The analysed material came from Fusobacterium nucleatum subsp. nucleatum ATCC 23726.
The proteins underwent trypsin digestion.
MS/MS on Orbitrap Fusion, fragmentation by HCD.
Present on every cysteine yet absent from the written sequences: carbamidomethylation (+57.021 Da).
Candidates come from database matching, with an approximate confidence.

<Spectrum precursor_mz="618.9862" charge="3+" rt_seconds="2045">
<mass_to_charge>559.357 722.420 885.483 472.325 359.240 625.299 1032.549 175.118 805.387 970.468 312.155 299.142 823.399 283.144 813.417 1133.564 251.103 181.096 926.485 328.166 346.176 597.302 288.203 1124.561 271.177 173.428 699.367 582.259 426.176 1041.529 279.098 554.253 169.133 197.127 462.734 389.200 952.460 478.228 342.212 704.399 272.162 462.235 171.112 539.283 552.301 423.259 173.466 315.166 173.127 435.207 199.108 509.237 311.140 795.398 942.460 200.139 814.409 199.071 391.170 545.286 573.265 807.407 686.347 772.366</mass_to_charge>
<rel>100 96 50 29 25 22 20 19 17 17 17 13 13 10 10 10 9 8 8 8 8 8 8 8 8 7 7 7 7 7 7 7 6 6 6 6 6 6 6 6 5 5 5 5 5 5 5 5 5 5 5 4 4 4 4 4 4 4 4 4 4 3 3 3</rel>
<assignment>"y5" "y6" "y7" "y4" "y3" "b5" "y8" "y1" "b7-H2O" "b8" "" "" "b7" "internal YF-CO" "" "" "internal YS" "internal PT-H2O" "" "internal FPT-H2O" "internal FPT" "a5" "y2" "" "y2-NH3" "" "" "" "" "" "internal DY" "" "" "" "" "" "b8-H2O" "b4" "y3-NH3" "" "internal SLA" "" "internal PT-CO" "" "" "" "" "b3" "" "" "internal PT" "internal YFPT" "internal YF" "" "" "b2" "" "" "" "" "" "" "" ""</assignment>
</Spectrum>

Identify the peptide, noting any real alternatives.
AKDYFPTFYYSLALR
Confidence in the match: secure, 99%

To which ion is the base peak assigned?
Ion y5 is the peak at m/z 559.357: the last 5 residues (SLALR), charge 1+.

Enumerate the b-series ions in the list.
b2, b3, b4, b5, b7 and b8.

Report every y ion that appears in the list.
y1, y2, y3, y4, y5, y6, y7 and y8.